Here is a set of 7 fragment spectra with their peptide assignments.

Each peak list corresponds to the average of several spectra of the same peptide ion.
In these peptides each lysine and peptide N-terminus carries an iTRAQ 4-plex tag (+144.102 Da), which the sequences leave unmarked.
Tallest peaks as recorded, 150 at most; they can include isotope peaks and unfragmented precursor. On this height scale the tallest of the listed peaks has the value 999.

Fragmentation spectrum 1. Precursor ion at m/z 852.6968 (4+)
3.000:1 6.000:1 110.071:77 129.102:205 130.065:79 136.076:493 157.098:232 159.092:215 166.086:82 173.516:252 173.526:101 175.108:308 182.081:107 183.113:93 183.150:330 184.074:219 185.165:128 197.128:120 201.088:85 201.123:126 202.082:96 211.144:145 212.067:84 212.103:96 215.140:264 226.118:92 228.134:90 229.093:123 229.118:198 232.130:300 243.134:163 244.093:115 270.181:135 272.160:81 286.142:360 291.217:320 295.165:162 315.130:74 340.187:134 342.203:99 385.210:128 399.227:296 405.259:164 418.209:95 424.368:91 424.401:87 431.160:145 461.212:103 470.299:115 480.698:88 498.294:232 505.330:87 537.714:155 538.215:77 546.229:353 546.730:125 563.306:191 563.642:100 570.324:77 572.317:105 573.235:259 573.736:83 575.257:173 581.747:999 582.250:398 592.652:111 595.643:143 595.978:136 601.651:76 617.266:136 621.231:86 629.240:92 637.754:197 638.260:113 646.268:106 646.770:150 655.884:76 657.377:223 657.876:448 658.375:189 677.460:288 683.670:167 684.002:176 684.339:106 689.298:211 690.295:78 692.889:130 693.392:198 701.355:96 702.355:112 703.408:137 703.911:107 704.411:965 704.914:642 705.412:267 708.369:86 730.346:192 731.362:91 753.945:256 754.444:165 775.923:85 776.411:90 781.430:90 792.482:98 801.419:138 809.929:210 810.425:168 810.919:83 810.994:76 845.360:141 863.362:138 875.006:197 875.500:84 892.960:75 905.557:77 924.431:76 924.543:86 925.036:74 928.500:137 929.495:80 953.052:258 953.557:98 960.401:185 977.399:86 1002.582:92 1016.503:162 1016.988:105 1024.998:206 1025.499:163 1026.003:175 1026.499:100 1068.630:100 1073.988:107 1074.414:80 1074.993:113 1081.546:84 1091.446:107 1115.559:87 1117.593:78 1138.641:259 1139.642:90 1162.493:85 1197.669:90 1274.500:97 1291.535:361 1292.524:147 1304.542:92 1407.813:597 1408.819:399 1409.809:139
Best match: SNDNNSSNNAEIVGVEIVPLEYLDKNK
Reliability: secure
Modifications: only the fixed ones; Monoisotopic mass: 3406.7582 Da
Fragment annotation: y1 291.217, y2 405.259, y3 677.460, y4 792.482, y5 905.557, y6 1068.630, y7 1197.669, y8++ 655.884, y9 1407.813, y9++ 704.411, y10++ 753.945, y12++ 875.006, y13++ 924.543, y14++ 953.052, y15++ 1002.582, b3 461.212, b4 575.257, b5 689.298, b7 863.362, b8 977.399, b9 1091.446, b10 1162.493, b11 1291.535, b7-H2O 845.360, b9-NH3 1074.414, b11-NH3 1274.500, internal-IVG 270.181, internal-GVE 286.142, internal-NAE 315.130, internal-PLE 340.187, internal-EIV 342.203, internal-VGVE 385.210, internal-EIVG 399.227, internal-DNNS 431.160, internal-PLEYLD 731.362, immonium Y 136.076, b5 M+1 690.295, y9++ M+1 704.914, y9++ M+2 705.412, y10++ M+1 754.444, y12++ M+1 875.500, y13++ M+1 925.036, y14++ M+1 953.557, b11 M+1 1292.524, y9 M+1 1408.819, y9 M+2 1409.809

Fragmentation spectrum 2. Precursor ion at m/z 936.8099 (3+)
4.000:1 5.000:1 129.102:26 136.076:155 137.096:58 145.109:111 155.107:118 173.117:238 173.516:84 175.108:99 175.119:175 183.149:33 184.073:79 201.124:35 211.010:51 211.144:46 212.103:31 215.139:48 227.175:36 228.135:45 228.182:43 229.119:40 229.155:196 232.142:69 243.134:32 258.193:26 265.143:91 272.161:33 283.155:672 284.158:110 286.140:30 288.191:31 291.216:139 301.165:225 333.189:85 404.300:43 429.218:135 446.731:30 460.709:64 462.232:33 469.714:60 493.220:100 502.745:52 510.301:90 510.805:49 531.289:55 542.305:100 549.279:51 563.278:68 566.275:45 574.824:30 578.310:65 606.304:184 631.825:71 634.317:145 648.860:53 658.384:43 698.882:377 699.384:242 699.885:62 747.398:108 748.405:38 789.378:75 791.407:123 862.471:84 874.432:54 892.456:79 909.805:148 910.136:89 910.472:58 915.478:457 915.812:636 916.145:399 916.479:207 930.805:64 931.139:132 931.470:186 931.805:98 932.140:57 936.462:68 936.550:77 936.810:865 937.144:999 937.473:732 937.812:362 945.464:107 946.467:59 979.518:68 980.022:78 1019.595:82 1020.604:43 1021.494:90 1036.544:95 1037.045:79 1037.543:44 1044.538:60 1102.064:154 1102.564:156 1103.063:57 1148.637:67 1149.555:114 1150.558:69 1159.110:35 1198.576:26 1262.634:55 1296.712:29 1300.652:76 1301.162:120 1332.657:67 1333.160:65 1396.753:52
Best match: SM[Oxidation]NIMNSFLVDTFEKIATEASR
Reliability: secure
Modifications: oxidation on M2; Monoisotopic mass: 2807.4077 Da
Fragment annotation: y1 175.119, y3 333.189, y4 462.232, y5 563.278, y6 634.317, y7 747.398, y8 1019.595, y8++ 510.301, y9 1148.637, y9++ 574.824, y11 1396.753, y11++ 698.882, y14++ 862.471, y16++ 979.518, y17++ 1036.544, y18++ 1102.064, b1 232.142, b3 493.220, b4 606.304, b9 1198.576, b3-CH4SO 429.218, b4-CH4SO 542.305, b7-CH4SO 874.432, b8-CH4SO 1021.494, a4 578.310, precursor-CH4SO+++ 915.478, precursor-H2O+++ 930.805, precursor-NH3+++ 931.139, precursor+++ 936.810, cleaved tag 145.109, y8++ M+1 510.805, y11++ M+1 699.384, y11++ M+2 699.885, y7 M+1 748.405, precursor-CH4SO+++ M+1 915.812, precursor-CH4SO+++ M+2 916.145, precursor-CH4SO+++ M+3 916.479, precursor-NH3+++ M+1 931.470, precursor-NH3+++ M+2 931.805, precursor-NH3+++ M+3 932.140, precursor+++ M+1 937.144, precursor+++ M+2 937.473, precursor+++ M+3 937.812, y16++ M+1 980.022, y8 M+1 1020.604, y17++ M+1 1037.045, y17++ M+2 1037.543, y18++ M+1 1102.564, y18++ M+2 1103.063

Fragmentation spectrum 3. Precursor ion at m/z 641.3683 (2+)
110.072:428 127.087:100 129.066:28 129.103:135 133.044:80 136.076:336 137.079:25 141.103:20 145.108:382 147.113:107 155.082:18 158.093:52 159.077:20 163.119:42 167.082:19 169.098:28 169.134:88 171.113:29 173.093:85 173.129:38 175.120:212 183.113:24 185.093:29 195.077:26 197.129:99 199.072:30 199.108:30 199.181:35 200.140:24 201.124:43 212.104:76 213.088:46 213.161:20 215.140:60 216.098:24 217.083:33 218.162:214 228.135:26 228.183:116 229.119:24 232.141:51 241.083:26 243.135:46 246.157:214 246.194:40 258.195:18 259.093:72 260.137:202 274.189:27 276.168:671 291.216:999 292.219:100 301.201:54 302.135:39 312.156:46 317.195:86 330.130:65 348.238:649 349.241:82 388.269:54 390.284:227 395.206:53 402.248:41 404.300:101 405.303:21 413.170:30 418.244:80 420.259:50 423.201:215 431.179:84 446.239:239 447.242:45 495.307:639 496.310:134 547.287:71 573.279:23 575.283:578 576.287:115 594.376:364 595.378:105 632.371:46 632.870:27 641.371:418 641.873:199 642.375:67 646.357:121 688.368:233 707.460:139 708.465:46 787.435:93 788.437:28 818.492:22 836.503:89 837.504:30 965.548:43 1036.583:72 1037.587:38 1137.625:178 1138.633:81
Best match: TAEEIVFGK
Reliability: secure
Modifications: only the fixed ones; Monoisotopic mass: 1280.7220 Da
Fragment annotation: y1 291.216, y2 348.238, y3 495.307, y4 594.376, y5 707.460, y6 836.503, y7 965.548, y8 1036.583, b1 246.157, b2 317.195, b3 446.239, b4 575.283, b5 688.368, b6 787.435, y1-NH3 274.189, y6-H2O 818.492, a1 218.162, a3 418.244, a4 547.287, precursor-H2O++ 632.371, precursor++ 641.371, internal-IV 213.161, internal-EI-CO 215.140, internal-EE-H2O 241.083, internal-EI 243.135, internal-EE 259.093, internal-AEE 330.130, cleaved tag 145.108, y1 M+1 292.219, y2 M+1 349.241, b3 M+1 447.242, y3 M+1 496.310, b4 M+1 576.287, y4 M+1 595.378, precursor-H2O++ M+1 632.870, precursor++ M+1 641.873, precursor++ M+2 642.375, y5 M+1 708.465, b6 M+1 788.437, y6 M+1 837.504, y8 M+1 1037.587

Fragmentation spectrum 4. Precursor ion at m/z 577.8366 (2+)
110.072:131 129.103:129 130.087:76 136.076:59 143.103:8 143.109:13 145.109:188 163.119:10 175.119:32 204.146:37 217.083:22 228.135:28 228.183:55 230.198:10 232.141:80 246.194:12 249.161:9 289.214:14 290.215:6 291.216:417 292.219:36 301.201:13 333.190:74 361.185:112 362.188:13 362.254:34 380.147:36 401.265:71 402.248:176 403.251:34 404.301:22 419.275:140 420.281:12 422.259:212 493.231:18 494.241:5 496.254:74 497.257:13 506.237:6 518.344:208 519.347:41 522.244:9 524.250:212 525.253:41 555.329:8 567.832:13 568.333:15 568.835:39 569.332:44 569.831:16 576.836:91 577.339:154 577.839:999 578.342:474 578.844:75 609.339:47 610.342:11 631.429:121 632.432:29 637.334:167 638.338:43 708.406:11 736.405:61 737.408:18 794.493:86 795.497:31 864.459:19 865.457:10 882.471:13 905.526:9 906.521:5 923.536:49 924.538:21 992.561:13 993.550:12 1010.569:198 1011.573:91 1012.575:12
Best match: SEYLVQK
Reliability: secure
Modifications: only the fixed ones; Monoisotopic mass: 1153.6587 Da; Protein's organism: Plasmodium falciparum
Fragment annotation: y1 291.216, y2 419.275, y3 518.344, y4 631.429, y5 794.493, y6 923.536, b1 232.141, b2 361.185, b3 524.250, b4 637.334, b5 736.405, b6 864.459, y2-H2O 401.265, y2-NH3 402.248, y6-H2O 905.526, b3-H2O 506.237, a1 204.146, a2 333.190, a3 496.254, a4 609.339, a5 708.406, precursor-H2O++ 568.835, precursor-NH3++ 569.332, precursor++ 577.839, internal-VQ 228.135, immonium Y 136.076, cleaved tag 145.109, y1 M+1 292.219, b2 M+1 362.188, y2-NH3 M+1 403.251, y2 M+1 420.281, a3 M+1 497.257, y3 M+1 519.347, b3 M+1 525.253, precursor-NH3++ M+1 569.831, precursor++ M+1 578.342, precursor++ M+2 578.844, a4 M+1 610.342, y4 M+1 632.432, b4 M+1 638.338, b5 M+1 737.408, y5 M+1 795.497, b6 M+1 865.457, y6-H2O M+1 906.521, y6 M+1 924.538

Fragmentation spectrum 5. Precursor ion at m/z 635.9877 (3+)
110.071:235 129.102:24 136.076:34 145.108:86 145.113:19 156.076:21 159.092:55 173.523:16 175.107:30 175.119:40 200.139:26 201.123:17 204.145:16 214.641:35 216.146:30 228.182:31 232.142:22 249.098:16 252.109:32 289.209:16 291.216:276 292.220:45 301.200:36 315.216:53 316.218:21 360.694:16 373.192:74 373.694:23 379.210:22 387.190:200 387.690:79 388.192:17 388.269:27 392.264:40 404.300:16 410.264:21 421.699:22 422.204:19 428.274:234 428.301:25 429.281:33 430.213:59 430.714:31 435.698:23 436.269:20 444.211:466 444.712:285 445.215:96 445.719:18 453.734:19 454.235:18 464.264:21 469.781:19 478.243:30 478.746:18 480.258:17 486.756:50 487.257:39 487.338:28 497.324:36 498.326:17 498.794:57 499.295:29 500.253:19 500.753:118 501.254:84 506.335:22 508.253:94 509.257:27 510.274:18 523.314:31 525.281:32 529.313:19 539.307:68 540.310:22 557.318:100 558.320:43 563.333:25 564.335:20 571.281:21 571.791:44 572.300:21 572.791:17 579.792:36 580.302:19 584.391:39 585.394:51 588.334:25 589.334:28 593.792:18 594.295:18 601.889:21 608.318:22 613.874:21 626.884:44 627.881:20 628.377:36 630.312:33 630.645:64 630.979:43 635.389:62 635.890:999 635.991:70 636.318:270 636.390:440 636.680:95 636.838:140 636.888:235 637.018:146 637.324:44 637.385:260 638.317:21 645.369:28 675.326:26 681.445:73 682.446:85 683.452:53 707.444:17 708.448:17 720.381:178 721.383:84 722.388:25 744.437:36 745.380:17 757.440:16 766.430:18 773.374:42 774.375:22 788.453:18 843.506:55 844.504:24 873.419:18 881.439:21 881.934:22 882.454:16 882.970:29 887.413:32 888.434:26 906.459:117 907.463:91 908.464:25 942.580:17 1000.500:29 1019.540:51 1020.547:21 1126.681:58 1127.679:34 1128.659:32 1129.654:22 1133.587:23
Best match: SFEQHNLWYEHK
Reliability: secure
Modifications: only the fixed ones; Monoisotopic mass: 1904.9413 Da
Fragment annotation: y1 291.216, y2 428.274, y2++ 214.641, y3 557.318, y4 720.381, y4++ 360.694, y5 906.459, y5++ 453.734, y6 1019.540, y6++ 510.274, y7 1133.587, b1 232.142, b2 379.210, b3 508.253, b5 773.374, b5++ 387.190, b6 887.413, b6++ 444.211, b7 1000.500, b7++ 500.753, b8++ 593.792, b9++ 675.326, y2-H2O 410.264, y3-H2O 539.307, b6-NH3++ 435.698, a1 204.145, a3 480.258, a5 745.380, precursor-NH3+++ 630.312, precursor+++ 635.991, internal-HN 252.109, immonium H 110.071, immonium Y 136.076, immonium W 159.092, cleaved tag 145.108, y1 M+1 292.220, b5++ M+1 387.690, b5++ M+2 388.192, y2 M+1 429.281, b6++ M+1 444.712, b6++ M+2 445.215, b6++ M+3 445.719, y5++ M+1 454.235, b7++ M+1 501.254, b3 M+1 509.257, y3-H2O M+1 540.310, y3 M+1 558.320, b8++ M+1 594.295, precursor-NH3+++ M+1 630.645, precursor-NH3+++ M+2 630.979, y4 M+1 721.383, y4 M+2 722.388, b5 M+1 774.375, y5 M+1 907.463, y5 M+2 908.464, y6 M+1 1020.547

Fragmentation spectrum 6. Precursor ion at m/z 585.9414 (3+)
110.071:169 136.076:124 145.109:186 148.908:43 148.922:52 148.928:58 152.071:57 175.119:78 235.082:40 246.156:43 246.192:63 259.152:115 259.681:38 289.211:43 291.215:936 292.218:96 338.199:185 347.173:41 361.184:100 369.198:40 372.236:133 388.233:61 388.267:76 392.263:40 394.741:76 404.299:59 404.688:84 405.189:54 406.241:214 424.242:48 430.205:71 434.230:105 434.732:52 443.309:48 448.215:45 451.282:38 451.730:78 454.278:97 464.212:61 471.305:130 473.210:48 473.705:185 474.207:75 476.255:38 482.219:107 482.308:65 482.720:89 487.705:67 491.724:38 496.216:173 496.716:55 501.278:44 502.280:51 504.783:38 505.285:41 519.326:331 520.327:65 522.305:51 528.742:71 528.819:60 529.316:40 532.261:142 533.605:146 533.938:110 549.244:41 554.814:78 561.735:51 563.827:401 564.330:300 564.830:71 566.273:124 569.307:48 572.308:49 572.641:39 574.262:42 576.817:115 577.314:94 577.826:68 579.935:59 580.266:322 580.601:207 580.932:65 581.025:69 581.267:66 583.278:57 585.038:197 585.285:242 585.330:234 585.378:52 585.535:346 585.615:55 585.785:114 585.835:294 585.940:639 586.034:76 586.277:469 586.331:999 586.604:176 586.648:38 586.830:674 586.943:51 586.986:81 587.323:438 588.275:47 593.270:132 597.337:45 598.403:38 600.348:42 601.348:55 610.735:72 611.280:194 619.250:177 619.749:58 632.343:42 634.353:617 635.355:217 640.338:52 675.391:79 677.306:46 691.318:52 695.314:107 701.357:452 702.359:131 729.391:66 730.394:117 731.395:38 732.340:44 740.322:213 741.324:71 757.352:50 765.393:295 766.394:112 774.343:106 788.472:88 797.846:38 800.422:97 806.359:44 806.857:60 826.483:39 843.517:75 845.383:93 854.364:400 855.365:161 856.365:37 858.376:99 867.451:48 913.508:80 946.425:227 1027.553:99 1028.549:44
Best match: TDSYENHMDLDK
Reliability: secure
Modifications: only the fixed ones; Monoisotopic mass: 1754.8025 Da
Fragment annotation: y1 291.215, y2 406.241, y3 519.326, y4 634.353, y5 765.393, y6++ 451.730, b1 246.156, b2 361.184, b3 448.215, b4 611.280, b5 740.322, b6 854.364, b7++ 496.216, b8++ 561.735, b9++ 619.250, y2-H2O 388.233, b3-H2O 430.205, b4-H2O 593.270, b7-NH3++ 487.705, b9-NH3++ 610.735, a4 583.278, precursor-H2O+++ 579.935, precursor-NH3+++ 580.266, precursor+++ 585.940, immonium H 110.071, immonium Y 136.076, cleaved tag 145.109, y1 M+1 292.218, b7++ M+1 496.716, y3 M+1 520.327, precursor-NH3+++ M+1 580.601, precursor-NH3+++ M+2 580.932, precursor-NH3+++ M+3 581.267, precursor+++ M+1 586.277, precursor+++ M+2 586.604, precursor+++ M+3 586.943, b9++ M+1 619.749, y4 M+1 635.355, b5 M+1 741.324, y5 M+1 766.394, b6 M+1 855.365, b6 M+2 856.365

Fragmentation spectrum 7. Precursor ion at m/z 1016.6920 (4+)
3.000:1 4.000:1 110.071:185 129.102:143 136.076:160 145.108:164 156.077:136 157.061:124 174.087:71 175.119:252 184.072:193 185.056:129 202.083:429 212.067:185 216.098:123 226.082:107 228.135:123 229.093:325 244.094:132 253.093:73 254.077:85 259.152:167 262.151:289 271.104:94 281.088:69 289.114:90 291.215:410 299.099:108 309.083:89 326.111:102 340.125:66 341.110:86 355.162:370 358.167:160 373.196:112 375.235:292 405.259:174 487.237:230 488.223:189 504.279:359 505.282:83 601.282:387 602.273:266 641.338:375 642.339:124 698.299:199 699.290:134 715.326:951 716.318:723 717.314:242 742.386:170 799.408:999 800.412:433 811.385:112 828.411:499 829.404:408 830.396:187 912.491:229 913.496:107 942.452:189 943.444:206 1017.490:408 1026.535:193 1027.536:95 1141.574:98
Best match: NNNNNINSNSSSNSNNFDDEQNNNNNNIGTHEISR
Reliability: probable
Modifications: only the fixed ones; Monoisotopic mass: 4062.7391 Da
Fragment annotation: y1 175.119, y2 262.151, y3 375.235, y4 504.279, y5 641.338, y6 742.386, y7 799.408, y8 912.491, y9 1026.535, b1 259.152, b2 373.196, b3 487.237, b4 601.282, b5 715.326, b6 828.411, b7 942.452, b5-NH3 698.299, b6-NH3 811.385, a6 800.412, internal-NS-CO 174.087, internal-NS-H2O 184.072, internal-NS 202.083, internal-NI 228.135, internal-NN 229.093, internal-SNS-H2O 271.104, internal-SNS 289.114, immonium H 110.071, cleaved tag 145.108, y4 M+1 505.282, y5 M+1 642.339, b5 M+1 716.318, b5 M+2 717.314, b6 M+1 829.404, b6 M+2 830.396, y8 M+1 913.496, b7 M+1 943.444, y9 M+1 1027.536

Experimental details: The sample under study is from Plasmodium falciparum. The peptide ions were fragmented by HCD.